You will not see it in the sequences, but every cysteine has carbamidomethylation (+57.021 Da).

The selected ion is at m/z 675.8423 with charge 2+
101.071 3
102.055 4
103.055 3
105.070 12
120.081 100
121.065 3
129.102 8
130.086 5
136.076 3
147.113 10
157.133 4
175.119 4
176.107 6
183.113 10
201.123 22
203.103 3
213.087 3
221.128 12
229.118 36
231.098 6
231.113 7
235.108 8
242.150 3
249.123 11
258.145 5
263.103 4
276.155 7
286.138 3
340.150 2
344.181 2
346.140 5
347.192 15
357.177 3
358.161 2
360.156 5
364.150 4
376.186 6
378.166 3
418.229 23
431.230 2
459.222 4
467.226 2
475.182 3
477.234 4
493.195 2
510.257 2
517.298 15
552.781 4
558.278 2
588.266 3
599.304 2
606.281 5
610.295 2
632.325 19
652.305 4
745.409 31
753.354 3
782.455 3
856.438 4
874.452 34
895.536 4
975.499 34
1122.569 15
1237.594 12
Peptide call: LDFTELDVAAEK
Confidence: near certain
Formula: C60H95N13O22 | Precursor mass error: -1.0 ppm | Share of listed intensity explained: 87% | Backbone bonds with an ion: 11 of 11 | Protein's organism: Homo sapiens | Observed mass: 1349.670 Da | Residues whose order the peaks leave open: none
Ion assignments:
120.08 imm(F)
229.12 b2
874.45 y8
975.50 y9
745.41 y7
418.23 y4
201.12 a2
632.33 y6
1122.57 y10
347.19 y3
517.30 y5
1237.59 y11
221.13 FT-28 internal
249.12 FT internal
147.11 y1
129.10 y1-18
235.11 DF-28 internal
276.16 y2
231.11 FT-18 internal
231.10 TE internal
376.19 b3
346.14 DFT-18 internal
130.09 y1-17
258.15 y2-18
606.28 b5
360.16 FTE-18 internal
364.15 DFT internal
263.10 DF internal
856.44 y8-18
102.06 imm(E)
477.23 b4
459.22 b4-18
552.78 y10-18^2
203.10 TE-28 internal
286.14 DVA internal
213.09 TE-18 internal
242.15 VAA internal
588.27 b5-18
357.18 DVAA internal
378.17 FTE internal
340.15 ELD-18 internal
358.16 ELD internal
344.18 TEL internal
493.20 DFTE internal
610.30 y11-18^2

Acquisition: The sample comes from Homo sapiens. Experimental condition: extract: depleted plasma, basic reversed-phase peptide fraction; fraction: 6. Fragmentation | HCD.